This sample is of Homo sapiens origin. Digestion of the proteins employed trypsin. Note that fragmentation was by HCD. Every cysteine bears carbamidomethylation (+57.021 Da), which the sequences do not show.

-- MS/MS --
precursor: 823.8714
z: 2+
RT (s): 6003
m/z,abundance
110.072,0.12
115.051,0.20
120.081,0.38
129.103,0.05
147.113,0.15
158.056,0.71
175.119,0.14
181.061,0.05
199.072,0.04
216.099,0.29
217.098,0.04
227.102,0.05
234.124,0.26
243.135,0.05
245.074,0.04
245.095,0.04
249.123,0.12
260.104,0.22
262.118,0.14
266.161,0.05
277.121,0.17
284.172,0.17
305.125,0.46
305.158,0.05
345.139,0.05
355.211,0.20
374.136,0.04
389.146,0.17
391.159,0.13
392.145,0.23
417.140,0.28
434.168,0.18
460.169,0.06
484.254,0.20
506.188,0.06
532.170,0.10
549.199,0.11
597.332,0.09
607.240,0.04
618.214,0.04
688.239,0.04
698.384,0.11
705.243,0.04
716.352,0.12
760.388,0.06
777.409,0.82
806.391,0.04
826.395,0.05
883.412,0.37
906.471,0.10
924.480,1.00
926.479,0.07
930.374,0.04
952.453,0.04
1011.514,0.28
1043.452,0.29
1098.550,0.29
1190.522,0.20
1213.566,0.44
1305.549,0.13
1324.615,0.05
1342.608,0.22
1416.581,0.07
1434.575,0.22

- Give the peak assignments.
  y1+ = 147.113, y2+ = 284.172, y3+ = 355.211, y4+ = 484.254, y5+ = 597.332, y6+ = 698.384, y8+ = 924.480, y9+ = 1011.514, y10+ = 1098.550, y11+ = 1213.566, y12+ = 1342.608, b1+ = 158.056, b2+ = 305.125, b3+ = 434.168, b4+ = 549.199, y1-H2O+ = 129.103, y2-H2O+ = 266.161, y8-H2O+ = 906.471, y12-H2O+ = 1324.615, b3-NH3+ = 417.140, b4-NH3+ = 532.170, b5-H2O+ = 618.214, b6-H2O+ = 705.243, internal-PE = 227.102, internal-LE = 243.135, internal-FE-CO = 249.123, internal-FE = 277.121, internal-FED-H2O = 374.136, internal-FED = 392.145, immonium H = 110.072, immonium F = 120.081

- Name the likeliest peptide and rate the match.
  [Carbamyl]-NFEDSSPETLEAHK (prob. 99%)